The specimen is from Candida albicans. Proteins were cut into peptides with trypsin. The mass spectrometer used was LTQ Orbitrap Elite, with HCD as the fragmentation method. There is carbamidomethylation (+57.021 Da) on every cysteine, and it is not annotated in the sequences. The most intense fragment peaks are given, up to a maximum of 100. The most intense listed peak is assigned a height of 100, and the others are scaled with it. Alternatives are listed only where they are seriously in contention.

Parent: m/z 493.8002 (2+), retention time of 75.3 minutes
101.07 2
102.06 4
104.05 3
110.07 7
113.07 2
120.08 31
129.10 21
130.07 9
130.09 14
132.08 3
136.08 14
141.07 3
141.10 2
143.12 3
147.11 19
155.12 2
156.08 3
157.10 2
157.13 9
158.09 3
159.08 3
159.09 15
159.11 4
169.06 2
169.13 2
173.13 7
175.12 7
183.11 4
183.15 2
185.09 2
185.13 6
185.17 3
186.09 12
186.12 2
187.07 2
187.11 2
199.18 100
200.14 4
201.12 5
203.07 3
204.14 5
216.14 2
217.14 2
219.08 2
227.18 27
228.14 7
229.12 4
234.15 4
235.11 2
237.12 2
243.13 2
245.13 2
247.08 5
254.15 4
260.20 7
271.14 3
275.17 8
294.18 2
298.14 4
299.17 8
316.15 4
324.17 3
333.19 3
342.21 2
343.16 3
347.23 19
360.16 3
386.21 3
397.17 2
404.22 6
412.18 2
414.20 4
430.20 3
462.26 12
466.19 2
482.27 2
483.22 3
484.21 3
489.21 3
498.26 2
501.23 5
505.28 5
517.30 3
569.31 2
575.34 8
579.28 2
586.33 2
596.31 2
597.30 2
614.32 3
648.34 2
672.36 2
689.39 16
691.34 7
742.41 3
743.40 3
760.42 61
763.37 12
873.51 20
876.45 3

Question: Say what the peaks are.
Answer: [(147.11, "y1 +K"), (260.20, "y2 +L"), (347.23, "y3 +S"), (462.26, "y4 +D"), (575.34, "y5 +L"), (689.39, "y6 +N"), (760.42, "y7 +A"), (873.51, "y8 +L"), (227.18, "b2 +IL"), (129.10, "y1-H2O"), (130.09, "y1-NH3"), (672.36, "y6-NH3"), (742.41, "y7-H2O"), (743.40, "y7-NH3"), (199.18, "a2"), (157.13, "internal-LA-CO"), (158.09, "internal-AN-CO"), (173.13, "internal-SL-CO"), (183.11, "internal-SL-H2O"), (185.13, "internal-LA"), (186.09, "internal-AN"), (200.14, "internal-NL-CO"), (201.12, "internal-SL"), (203.07, "internal-DS"), (228.14, "internal-NL"), (229.12, "internal-LD"), (298.14, "internal-LDS-H2O"), (299.17, "internal-LAN"), (316.15, "internal-LDS"), (343.16, "internal-NLD"), (414.20, "internal-ANLD"), (430.20, "internal-NLDS")]

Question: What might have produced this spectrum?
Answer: ILANLDSLK
Reliability: high

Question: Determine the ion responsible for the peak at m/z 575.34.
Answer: The m/z 575.34 peak is y5, meaning the last 5 residues (LDSLK), charge 1+.